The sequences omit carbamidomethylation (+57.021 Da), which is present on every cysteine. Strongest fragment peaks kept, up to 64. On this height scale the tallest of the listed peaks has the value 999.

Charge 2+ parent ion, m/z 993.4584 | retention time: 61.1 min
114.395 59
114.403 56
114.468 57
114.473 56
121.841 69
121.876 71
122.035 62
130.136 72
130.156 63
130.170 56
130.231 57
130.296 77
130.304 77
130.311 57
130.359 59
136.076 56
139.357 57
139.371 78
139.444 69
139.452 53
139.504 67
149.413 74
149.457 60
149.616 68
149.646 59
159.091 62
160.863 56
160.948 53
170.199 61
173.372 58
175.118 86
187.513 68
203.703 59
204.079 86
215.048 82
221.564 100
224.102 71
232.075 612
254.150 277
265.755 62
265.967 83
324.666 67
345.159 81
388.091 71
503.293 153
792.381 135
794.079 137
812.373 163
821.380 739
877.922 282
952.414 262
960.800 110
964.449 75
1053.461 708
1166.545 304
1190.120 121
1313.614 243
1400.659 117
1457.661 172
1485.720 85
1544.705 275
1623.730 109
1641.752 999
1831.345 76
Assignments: y15+ (1641.75) | y15++ (821.38) | y9+ (1053.46) | b2+ (232.08) | y10+ (1166.55) | y16++ (877.92) | y14+ (1544.71) | y8+ (952.41) | y11+ (1313.61) | y13+ (1457.66) | y15-H2O++ (812.37) | y4+ (503.29) | y7+ (792.38) | y15-H2O+ (1623.73) | y1+ (175.12) | a2+ (204.08) | b3+ (345.16)
Ranked matches:
- ACLPSGSFLTCSSDNTIR | 0.99
Modifications: only the fixed ones
Calculated monoisotopic mass: 1984.8983 Da
Bonds covered: 11 of 17
Order not shown by the fragments: A1-C2, G6-S7, S12-D14, N15-I17

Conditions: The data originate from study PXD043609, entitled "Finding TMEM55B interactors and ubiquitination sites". The sample analysed here came from Homo sapiens. Sample details: strain: U2OS; material: cells; genotype: overexpression of TMEM55B-GFP; extract: GFP immunoprecipitation, gel bands. Proteins were digested with trypsin. The measurements used Orbitrap Fusion Lumos as the mass spectrometer and HCD for fragmentation.